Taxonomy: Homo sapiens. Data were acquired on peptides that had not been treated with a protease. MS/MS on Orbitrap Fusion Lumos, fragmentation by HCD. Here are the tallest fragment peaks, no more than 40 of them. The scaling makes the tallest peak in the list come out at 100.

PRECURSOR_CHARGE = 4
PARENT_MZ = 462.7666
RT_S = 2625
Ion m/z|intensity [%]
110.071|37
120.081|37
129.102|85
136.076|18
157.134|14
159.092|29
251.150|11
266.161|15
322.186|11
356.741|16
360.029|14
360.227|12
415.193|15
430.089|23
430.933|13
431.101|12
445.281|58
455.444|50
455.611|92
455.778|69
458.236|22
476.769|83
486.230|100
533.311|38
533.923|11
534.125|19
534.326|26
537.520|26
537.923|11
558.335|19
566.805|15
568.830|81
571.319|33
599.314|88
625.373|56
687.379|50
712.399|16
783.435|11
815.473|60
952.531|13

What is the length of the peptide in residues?
A total of 16 residues.

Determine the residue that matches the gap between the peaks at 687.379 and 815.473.
That is a gap of 128.094, so it matches lysine (K) (residue mass 128.095).

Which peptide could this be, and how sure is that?
#1 EREAILAIHKEAQRIA (confidence 0.99)

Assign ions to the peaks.
110.07 (imm H); 251.15 (internal IH); 266.16 (internal HK); 322.19 (internal AIH); 415.19 (b3+); 458.24 (a4+); 476.77 (y8++); 486.23 (b4+); 533.31 (y9++); 558.34 (y5+); 568.83 (y10++); 571.32 (a5+); 599.31 (b5+); 625.37 (y11++); 687.38 (y6+); 712.40 (b6+); 783.44 (b7+); 815.47 (y7+); 952.53 (y8+)

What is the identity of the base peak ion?
m/z: 486.230 | Ion: b4+ | Description: the first 4 residues (EREA), charge 1+

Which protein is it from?
Alpha-actinin-4 (ACTN4, O43707), residues 583 to 598.

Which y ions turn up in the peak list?
y5, y6, y7, y8, y9, y10 and y11.